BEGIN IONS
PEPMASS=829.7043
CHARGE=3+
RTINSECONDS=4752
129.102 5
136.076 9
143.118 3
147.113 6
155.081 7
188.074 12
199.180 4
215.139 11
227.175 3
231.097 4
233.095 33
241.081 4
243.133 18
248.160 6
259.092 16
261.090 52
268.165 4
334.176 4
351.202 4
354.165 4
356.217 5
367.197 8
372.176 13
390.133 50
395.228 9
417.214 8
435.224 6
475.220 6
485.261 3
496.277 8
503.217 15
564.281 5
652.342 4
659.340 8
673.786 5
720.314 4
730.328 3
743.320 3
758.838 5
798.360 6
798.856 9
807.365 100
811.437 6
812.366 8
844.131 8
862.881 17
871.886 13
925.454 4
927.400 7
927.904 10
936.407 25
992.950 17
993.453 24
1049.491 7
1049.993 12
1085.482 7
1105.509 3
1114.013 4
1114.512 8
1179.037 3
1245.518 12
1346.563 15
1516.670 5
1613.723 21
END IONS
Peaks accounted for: y13++ (807.365) | b2 (261.090) | b3 (390.133) | a2 (233.095) | y15++ (936.407) | y16++ isotope (993.453) | y13 (1613.723) | EL internal (243.133) | y16++ (992.950) | y14-H2O++ (862.881) | EE internal (259.092) | y10 (1346.563) | b4 (503.217) | EEL internal (372.176) | y14++ (871.886) | y9 (1245.518) | y17++ isotope (1049.993) | LT internal (215.139) | y15-H2O++ isotope (927.904) | Imm-Y (136.076) | y13-NH3++ (798.856) | y18++ isotope (1114.512) | y6 (812.366) | y3 (367.197) | y15-H2O++ (927.400) | y17++ (1049.491) | y8 (1085.482) | PG internal (155.081) | y1 (147.113) | a4 (475.220) | y13-H2O++ (798.360) | y12++ (758.838) | y10++ (673.786) | y1-H2O (129.102) | ELI internal (356.217) | y12 (1516.670) | LI-CO internal (199.180) | PGL internal (268.165) | y18++ (1114.013) | EE-H2O internal (241.081) | EE-CO internal (231.097) | EEL-H2O internal (354.165) | y7 (925.454) | y5 (652.342) | y18-NH3++ (1105.509) | y11++ (730.328) | LI internal (227.175) | EELI internal (485.261)
Ranking:
  MEELIEEPGLTC(cam)C(cam)IC(cam)REGYK | confident, 99%
Chemical formula: C103H167N27O36S4
Error: -1.6 ppm
Bond coverage: 16 of 19
Observed mass: 2486.091 Da
Order not shown by the fragments: M1-E2, R16-E17, G18-Y19

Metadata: Digestion: trypsin. The fragmentation method was HCD, and the measurements were made on Orbitrap Exploris 480.